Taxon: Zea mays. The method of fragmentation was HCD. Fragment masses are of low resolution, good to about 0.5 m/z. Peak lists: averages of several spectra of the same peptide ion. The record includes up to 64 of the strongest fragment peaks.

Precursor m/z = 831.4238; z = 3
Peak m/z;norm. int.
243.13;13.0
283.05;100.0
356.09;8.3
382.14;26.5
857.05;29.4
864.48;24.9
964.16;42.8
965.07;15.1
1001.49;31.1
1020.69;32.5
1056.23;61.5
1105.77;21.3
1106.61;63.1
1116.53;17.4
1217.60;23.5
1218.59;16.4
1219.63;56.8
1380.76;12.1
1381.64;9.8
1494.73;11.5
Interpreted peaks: 283.05 [b3], 382.14 [b4], 857.05 [y15(2+)], 864.48 [y8], 964.16 [y17(2+)], 1001.49 [y9], 1020.69 [y18(2+)], 1056.23 [y19(2+)], 1105.77 [y20(2+)], 1116.53 [y10], 1217.60 [y11], 1218.59 [y11 M+1], 1380.76 [y12], 1381.64 [y12 M+1], 1494.73 [y13]
Possible peptides: {"PNAVALVDAFNYTDHYLGSVLGR": "99%"}
Modified residues: none
Monoisotopic mass: 2491.2496 Da
Intensity explained: 75%
Backbone bonds with an ion: 11 of 22
Residues the ladder does not order: P1-A3, V7-D8, A9-F10, Y16-R23